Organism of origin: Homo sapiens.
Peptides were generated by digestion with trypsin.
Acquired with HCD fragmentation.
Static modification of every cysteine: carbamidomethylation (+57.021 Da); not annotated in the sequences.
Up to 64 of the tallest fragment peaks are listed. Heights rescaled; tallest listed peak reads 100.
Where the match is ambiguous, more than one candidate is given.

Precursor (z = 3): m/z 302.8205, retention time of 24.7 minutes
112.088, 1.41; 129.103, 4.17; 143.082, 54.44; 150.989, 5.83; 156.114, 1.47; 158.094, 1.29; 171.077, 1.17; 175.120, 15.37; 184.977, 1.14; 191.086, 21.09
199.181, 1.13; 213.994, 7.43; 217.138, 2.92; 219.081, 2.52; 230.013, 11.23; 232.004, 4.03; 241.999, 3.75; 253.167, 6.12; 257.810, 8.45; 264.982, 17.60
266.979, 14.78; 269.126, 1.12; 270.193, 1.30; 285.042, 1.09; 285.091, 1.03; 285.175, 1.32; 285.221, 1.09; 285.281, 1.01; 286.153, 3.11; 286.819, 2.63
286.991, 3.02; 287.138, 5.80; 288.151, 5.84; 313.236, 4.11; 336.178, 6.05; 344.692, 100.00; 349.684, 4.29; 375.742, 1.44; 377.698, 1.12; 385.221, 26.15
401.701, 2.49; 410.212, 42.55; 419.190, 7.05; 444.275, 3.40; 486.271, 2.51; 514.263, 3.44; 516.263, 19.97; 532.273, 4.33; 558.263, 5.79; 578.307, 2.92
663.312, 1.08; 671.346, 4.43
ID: SMLRDER, moderate, 80%; alternatively SMLRN(deam)ER, very low, 10%
Observed mass: 905.440 Da
Peak assignments (best match): y1 = 175.120, y3 = 419.190, y4²⁺ = 288.151, y5²⁺ = 344.692, y6²⁺ = 410.212, b2 = 219.081, y1-NH3 = 158.094, y2-H2O = 286.153, y2-NH3 = 287.138, y4-NH3 = 558.263, y5-NH3 = 671.346, y5-NH3²⁺ = 336.178, y6-NH3²⁺ = 401.701, a2 = 191.086, int LR = 270.193, int LRD = 385.221, int LRDE = 514.263, int MLRD = 516.263, imm(R-NH3) = 112.088